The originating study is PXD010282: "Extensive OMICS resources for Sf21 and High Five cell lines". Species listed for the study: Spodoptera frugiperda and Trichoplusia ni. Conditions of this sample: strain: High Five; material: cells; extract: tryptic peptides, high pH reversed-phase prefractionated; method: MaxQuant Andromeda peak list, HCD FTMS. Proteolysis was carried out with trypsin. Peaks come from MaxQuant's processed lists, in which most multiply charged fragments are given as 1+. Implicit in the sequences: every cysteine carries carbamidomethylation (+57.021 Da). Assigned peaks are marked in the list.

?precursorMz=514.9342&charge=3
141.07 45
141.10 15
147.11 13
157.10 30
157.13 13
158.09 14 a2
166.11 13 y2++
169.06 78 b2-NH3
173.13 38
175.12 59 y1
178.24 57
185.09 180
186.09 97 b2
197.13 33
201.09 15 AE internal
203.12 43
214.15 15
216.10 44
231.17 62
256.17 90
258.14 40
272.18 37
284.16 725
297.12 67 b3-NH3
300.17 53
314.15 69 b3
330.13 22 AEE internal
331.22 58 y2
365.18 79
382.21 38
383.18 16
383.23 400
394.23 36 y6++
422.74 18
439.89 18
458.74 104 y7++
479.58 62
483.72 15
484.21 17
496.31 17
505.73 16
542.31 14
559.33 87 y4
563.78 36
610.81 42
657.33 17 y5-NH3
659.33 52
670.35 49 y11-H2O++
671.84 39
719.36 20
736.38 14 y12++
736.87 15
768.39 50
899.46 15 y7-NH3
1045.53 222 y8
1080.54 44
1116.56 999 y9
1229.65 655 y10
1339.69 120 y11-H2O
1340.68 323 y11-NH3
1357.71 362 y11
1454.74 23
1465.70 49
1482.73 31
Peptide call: ANQLAEELDVERR
Reliability: 99%
Elemental formula: C63H107N21O24
Intensity explained: 57%
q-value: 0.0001
Species: Trichoplusia ni
Order not fixed by the main ion series: L8-D9, V10-E11